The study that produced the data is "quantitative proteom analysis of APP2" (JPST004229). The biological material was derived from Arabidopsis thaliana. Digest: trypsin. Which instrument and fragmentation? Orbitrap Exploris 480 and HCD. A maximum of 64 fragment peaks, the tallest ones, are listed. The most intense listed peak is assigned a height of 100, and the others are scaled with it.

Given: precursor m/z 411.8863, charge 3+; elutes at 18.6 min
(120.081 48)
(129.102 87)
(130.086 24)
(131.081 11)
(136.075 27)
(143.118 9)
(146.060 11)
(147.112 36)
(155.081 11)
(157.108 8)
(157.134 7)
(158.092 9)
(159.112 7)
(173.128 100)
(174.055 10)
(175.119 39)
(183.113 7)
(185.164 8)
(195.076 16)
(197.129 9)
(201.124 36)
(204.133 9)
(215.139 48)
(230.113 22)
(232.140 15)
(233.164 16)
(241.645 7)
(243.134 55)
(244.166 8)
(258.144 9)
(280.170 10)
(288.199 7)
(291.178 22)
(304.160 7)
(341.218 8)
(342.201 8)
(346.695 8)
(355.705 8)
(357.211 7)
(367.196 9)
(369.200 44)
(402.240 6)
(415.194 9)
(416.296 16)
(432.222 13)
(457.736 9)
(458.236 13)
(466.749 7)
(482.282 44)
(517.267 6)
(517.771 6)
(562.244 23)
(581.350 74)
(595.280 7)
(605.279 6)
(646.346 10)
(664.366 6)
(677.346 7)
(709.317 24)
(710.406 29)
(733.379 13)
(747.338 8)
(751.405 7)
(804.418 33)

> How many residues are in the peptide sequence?
Peptide length = 11 residues.

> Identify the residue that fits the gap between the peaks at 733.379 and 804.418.
Observed difference: 71.039. Matching residue: alanine (A). Residue mass: 71.037.

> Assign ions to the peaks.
{"147.112": "y(1)", "416.296": "y(3)", "646.346": "y(5)", "733.379": "y(6)", "367.196": "y(6)++", "804.418": "y(7)", "466.749": "y(8)++", "517.267": "y(9)++", "201.124": "b(2)", "129.102": "y(1)-H2O", "130.086": "y(1)-NH3", "457.736": "y(8)-H2O++", "458.236": "y(8)-NH3++", "183.113": "b(2)-H2O", "173.128": "a(2)", "517.771": "y(9)++ M+1"}

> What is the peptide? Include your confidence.
SLTQASDDLRK
Conf.: 0.99

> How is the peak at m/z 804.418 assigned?
The identity of the m/z 804.418 peak is y(7): the last 7 residues (ASDDLRK), charge 1+.

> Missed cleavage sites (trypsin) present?
Yes; the enzyme missed 1, after R10.